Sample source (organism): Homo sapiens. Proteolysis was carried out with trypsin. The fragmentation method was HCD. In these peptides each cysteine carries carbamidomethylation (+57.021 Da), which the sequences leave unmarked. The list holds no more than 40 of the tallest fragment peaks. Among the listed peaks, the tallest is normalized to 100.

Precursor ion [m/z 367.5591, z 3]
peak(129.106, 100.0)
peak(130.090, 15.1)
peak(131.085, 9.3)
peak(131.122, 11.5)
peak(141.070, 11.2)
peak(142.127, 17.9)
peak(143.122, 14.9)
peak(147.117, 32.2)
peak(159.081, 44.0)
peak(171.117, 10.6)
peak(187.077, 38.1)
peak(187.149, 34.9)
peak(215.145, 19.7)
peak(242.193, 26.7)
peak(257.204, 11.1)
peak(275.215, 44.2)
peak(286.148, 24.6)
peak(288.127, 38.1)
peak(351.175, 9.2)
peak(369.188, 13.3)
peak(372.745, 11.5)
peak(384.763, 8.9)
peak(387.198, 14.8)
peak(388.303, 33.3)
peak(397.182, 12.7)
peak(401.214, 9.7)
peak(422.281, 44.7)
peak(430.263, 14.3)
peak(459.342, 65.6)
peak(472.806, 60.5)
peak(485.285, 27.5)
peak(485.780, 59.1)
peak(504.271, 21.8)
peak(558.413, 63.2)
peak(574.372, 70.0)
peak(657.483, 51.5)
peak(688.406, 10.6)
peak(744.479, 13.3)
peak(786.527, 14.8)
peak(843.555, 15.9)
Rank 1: [Carbamyl]-LTGEVVALKK [0.60]
Assignments: none made